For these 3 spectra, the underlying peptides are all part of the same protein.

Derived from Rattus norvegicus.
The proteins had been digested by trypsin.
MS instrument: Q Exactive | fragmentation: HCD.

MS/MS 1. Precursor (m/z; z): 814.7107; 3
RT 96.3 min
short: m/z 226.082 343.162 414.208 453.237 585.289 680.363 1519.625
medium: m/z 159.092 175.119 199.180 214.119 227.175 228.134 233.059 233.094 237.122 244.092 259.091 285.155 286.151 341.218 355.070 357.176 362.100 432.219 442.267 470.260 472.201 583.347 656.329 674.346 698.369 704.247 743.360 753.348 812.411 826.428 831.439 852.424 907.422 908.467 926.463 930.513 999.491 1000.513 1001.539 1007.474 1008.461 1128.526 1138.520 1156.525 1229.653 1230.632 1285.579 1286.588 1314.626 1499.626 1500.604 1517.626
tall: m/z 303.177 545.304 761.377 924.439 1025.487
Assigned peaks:
ion	m/z
y6	761.38
y7	924.44
y8	1025.49
y4	545.30
y2	303.18
y5	674.35
y3	432.22
internal LNE	357.18
y9	1156.53
internal NE	244.09
b4	470.26
a2	199.18
y1	175.12
internal CE	233.06
b12	1286.59
b2	227.18
b8	826.43
internal CEE	362.10
b3	341.22
y5-H2O	656.33
y12	1517.63
y10	1285.58
b5	583.35
b6	698.37
y7-NH3	907.42
y9-H2O	1138.52
y6-H2O	743.36
internal EE	259.09
internal LN	228.13
y2-NH3	286.15
y12-NH3	1500.60
internal MT	233.09
y8-NH3	1008.46
y8-H2O	1007.47
a4	442.27
b9-NH3	908.47
internal NEID	472.20
b6-H2O	680.36
b4-NH3	453.24
internal NE-H2O	226.08
internal DAGV	343.16
y3-H2O	414.21
Proposed peptide: ILNEIDAGVCEEMTYSEIEQR
How sure: confident, 99%

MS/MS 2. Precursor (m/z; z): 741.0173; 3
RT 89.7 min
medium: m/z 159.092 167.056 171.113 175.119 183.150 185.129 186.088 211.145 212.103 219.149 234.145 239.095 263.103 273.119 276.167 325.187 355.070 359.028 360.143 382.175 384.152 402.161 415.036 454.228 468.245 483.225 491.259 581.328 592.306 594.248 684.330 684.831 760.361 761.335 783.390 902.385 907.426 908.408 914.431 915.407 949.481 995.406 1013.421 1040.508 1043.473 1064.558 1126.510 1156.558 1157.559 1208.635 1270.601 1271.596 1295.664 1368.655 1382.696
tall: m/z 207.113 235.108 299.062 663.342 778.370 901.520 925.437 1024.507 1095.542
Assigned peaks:
ion	m/z
y8	925.44
y6	663.34
y7	778.37
y9	1024.51
a2	207.11
y10	1095.54
b2	235.11
y5	592.31
b9	1013.42
y4	491.26
y1	175.12
y2	276.17
internal ESGQ	402.16
internal FD	263.10
internal SGQ	273.12
b9-H2O	995.41
y11	1208.64
y8-NH3	908.41
y8-H2O	907.43
internal GQ	186.09
y7-H2O	760.36
b3	382.18
internal AV	171.11
b10	1126.51
y7-NH3	761.34
internal TEE	360.14
b4	483.23
internal IA	185.13
Proposed peptide: AYFTEESGQIAVFDATNTTR
How sure: confident, 99%

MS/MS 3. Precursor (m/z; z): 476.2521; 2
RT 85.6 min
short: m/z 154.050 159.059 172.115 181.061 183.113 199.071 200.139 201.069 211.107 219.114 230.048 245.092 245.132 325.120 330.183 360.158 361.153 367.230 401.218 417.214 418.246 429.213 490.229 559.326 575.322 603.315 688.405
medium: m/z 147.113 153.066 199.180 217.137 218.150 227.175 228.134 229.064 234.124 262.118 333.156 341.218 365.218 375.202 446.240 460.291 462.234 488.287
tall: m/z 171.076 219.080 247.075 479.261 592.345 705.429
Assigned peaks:
ion	m/z
a2	219.08
y5	592.35
y6	705.43
b2	247.08
y4	479.26
y3	365.22
internal LNF	375.20
internal LN	228.13
internal ILN	341.22
y2	218.15
internal NFA	333.16
internal NF	262.12
y1	147.11
internal LNFA	446.24
y4-NH3	462.23
internal IL-CO	199.18
internal NF-CO	234.12
internal IL	227.18
b2-H2O	229.06
internal MI-CO	217.14
internal ILNF	488.29
y2-H2O	200.14
b3	360.16
y5-NH3	575.32
internal FA	219.11
y6-NH3	688.41
internal MI	245.13
Proposed peptide: DMILNFAK
How sure: confident, 99%

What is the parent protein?
6-phosphofructo-2-kinase/fructose-2,6-bisphosphatase 2 (Pfkfb2, Q9JJH5).

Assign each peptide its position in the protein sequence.
AYFTEESGQIAVFDATNTTR (118-137), DMILNFAK (141-148), ILNEIDAGVCEEMTYSEIEQR (326-346).

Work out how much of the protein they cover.
Together they cover 49 out of 557 residues (9%).